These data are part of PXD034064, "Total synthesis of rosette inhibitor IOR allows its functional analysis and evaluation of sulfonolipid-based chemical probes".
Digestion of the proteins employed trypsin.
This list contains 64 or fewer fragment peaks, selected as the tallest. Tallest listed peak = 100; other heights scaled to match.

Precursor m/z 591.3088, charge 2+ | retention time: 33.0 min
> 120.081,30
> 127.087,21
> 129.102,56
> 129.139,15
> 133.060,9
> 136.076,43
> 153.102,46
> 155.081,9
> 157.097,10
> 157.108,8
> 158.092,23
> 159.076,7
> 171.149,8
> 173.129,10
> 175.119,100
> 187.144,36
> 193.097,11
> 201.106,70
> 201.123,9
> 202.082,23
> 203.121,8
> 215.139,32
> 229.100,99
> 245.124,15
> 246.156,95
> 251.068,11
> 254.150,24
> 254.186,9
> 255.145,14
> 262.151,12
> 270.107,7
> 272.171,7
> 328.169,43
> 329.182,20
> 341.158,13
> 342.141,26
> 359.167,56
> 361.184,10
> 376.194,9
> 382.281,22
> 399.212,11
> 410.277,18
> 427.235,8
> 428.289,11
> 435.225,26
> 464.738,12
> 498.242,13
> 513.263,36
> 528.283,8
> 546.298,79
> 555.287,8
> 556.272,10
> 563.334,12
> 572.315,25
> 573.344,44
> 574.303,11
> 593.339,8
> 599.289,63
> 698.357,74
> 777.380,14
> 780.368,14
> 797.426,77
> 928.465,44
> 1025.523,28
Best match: GVPMVVTHDAR
Posterior probability: 99%
Modifications: none
Molecular formula: C50H84N16O15S
Theoretical neutral mass: 1180.6023 Da
Mass error: +0.7 ppm
Intensity explained: 42%
Cleavages seen: 9 of 10
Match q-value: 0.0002
Source protein: 40S ribosomal protein S4 (PTSG_09663, F2ULM6)
Observed mass: 1180.603 Da
Order not fixed by the main ion series: G1-V2
Labelled peaks: a2 = 129.102; b2 = 157.097; y1-H2O = 157.108; y1-NH3 = 158.092; y1 = 175.119; y2 = 246.156; b3 = 254.150; int VPM = 328.169; y3 = 361.184; int VPMV = 427.235; y8(2+) = 464.738; y4 = 498.242; y9(2+) = 513.263; int PMVVT = 528.283; y5 = 599.289; y6 = 698.357; y7 = 797.426; y8 = 928.465; y9 = 1025.523